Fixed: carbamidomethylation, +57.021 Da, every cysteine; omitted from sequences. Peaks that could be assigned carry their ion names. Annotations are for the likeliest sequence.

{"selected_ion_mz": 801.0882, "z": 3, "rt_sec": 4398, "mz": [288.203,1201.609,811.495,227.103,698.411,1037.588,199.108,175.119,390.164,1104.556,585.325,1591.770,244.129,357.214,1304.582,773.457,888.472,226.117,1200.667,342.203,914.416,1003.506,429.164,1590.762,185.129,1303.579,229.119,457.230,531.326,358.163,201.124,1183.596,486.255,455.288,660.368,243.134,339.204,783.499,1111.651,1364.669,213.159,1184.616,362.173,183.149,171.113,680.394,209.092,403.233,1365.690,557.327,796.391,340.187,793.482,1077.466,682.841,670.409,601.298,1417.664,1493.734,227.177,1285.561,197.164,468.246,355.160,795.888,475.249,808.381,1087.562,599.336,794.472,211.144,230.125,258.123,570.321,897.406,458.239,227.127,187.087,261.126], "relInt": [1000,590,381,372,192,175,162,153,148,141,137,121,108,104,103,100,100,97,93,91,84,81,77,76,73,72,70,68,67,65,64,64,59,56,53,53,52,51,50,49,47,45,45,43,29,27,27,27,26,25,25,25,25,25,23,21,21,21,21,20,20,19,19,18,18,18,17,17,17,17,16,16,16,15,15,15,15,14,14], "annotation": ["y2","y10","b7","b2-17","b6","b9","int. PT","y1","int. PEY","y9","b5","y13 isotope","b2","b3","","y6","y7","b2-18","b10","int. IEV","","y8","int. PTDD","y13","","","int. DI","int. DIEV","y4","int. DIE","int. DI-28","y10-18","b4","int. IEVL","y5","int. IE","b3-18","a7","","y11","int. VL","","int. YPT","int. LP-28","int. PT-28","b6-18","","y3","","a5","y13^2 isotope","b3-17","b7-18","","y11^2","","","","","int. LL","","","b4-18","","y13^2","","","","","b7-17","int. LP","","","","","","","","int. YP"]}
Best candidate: KDIEVLLPEYPTDDLEKDIR
Match confidence: 99%
Theoretical neutral mass: 2400.2424 Da | Precursor mass error: +0.1 ppm | Explained intensity: 87% | Backbone bonds with an ion: 17 of 19 | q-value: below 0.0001 | Precursor neutral mass: 2400.243 Da | Stretches of unproven order: K1-D2, P8-E9

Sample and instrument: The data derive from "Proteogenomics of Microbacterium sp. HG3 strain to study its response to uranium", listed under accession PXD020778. The sample was sourced from Microbacterium sp. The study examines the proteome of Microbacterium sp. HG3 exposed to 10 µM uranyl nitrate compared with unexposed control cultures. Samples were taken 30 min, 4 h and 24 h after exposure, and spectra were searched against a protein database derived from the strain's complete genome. Sample conditions: strain: HG3. The proteins had been digested by trypsin. Data were collected on Q Exactive HF.